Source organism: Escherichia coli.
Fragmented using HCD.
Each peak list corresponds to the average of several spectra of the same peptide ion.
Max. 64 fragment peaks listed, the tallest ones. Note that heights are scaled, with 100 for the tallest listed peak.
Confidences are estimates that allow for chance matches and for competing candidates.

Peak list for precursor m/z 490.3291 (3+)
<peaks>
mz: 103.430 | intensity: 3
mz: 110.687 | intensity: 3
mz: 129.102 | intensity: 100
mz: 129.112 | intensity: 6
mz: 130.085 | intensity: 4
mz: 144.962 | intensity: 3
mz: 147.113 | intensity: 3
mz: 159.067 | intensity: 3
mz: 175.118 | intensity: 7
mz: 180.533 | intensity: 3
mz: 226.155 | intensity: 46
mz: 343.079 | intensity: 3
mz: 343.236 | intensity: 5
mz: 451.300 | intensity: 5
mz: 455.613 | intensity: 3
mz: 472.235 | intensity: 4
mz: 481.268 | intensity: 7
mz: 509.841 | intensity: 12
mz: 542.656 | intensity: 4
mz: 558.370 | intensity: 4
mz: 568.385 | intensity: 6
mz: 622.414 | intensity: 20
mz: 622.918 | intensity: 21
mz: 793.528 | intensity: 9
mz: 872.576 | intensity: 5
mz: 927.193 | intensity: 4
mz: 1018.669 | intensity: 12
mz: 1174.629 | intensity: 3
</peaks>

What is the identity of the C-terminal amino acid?
K (lysine).

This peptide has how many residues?
13 amino acid residues.

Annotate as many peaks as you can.
mz,ion
147.113,y1
343.236,y3
568.385,y5
793.528,y7
1018.669,y9
509.841,y9²⁺
622.414,y11²⁺
226.155,b2
451.300,b4
129.102,y1-H2O
130.085,y1-NH3
622.918,y11²⁺ 13C

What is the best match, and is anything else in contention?
PKPKPKPKPKPVK (99%)

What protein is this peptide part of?
Protein TonB (tonB, P02929), residues 92 to 104.

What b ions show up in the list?
b2 and b4.